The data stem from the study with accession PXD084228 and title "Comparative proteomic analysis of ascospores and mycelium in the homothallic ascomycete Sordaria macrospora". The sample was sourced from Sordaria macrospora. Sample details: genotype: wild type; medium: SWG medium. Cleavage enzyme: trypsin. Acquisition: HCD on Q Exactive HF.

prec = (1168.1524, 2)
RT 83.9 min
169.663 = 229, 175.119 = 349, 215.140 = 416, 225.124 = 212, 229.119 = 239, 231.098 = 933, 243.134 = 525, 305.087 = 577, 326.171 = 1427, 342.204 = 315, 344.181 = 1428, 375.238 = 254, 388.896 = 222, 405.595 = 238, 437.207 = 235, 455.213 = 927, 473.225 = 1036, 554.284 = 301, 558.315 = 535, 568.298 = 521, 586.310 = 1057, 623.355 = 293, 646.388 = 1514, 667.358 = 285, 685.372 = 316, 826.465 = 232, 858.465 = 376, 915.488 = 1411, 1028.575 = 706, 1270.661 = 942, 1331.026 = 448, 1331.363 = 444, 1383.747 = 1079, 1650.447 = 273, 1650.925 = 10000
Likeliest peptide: ELTELVPGILNQLGPDSLASLR (confident)
Mods: none; Elemental formula: C103H175N27O34; Monoisotopic mass: 2334.2795 Da; Mass error: +4.6 ppm; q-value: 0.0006; From protein: Nascent polypeptide-associated complex subunit beta (SMACR_02877, A0A8S8ZTW5); Position in protein: 100-121; Organism: Sordaria macrospora; Observed mass: 2334.290 Da; Residues the ladder does not order: E1-L2, P7-I9, N11-Q12, P15-D16, S17-A19, S20-L21
Annotation:
175.119 → y1+
215.140 → a2+
225.124 → b2-H2O+
231.098 → internal-TE
243.134 → b2+
326.171 → b3-H2O+
342.204 → internal-ELV
344.181 → b3+
375.238 → y3+
455.213 → b4-H2O+
473.225 → b4+
558.315 → a5+
568.298 → b5-H2O+
586.310 → b5+
623.355 → internal-PGILNQ
646.388 → y6+
667.358 → b6-H2O+
685.372 → b6+
858.465 → y8+
915.488 → y9+
1028.575 → y10+
1270.661 → y12+
1383.747 → y13+
1650.925 → y16+